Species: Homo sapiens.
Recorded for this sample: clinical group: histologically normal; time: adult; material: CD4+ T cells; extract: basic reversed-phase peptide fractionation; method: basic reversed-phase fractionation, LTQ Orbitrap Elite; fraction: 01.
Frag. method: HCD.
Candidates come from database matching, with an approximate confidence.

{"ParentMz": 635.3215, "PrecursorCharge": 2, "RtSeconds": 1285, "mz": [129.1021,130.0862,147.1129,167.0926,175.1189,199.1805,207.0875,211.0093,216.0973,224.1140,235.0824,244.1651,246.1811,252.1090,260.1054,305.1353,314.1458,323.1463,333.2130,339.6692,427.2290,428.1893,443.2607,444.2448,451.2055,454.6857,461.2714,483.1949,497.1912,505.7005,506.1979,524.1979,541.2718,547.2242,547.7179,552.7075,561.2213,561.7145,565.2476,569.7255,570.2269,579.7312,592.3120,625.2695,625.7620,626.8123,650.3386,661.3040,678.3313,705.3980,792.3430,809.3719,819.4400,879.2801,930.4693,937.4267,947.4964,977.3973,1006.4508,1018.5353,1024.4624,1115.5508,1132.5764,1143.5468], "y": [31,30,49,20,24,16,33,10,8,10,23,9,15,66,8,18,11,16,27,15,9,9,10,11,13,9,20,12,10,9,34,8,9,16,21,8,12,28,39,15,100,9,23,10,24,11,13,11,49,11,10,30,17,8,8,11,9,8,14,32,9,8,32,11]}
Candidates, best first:
1. HNAQNLMQSVK [0.99]
Matched intensity: 61%; Protein: Vinculin (VCL, P18206); Position in protein: 1093-1103; Organism: Homo sapiens; Order taken from the database: none
Marked peaks: y1-H2O 129.10 | y1-NH3 130.09 | y1 147.11 | int(QS) 216.10 | a2 224.11 | b2-NH3 235.08 | y2 246.18 | b2 252.11 | int(MQ) 260.11 | b3-H2O 305.14 | int(NAQ) 314.15 | b3 323.15 | y3 333.21 | b6++ 339.67 | int(AQNL) 427.23 | int(NAQN) 428.19 | y4-H2O 443.26 | y4-NH3 444.24 | b4 451.21 | y4 461.27 | b5 565.25 | y5 592.31 | prec-NH3++ 626.81 | a6 650.34 | b6-NH3 661.30 | b6 678.33 | y6 705.40 | b7-NH3 792.34 | b7 809.37 | y7 819.44 | y8-NH3 930.47 | b8 937.43 | y8 947.50 | b9-H2O 1006.45 | y9 1018.54 | b9 1024.46 | y10-NH3 1115.55 | y10 1132.58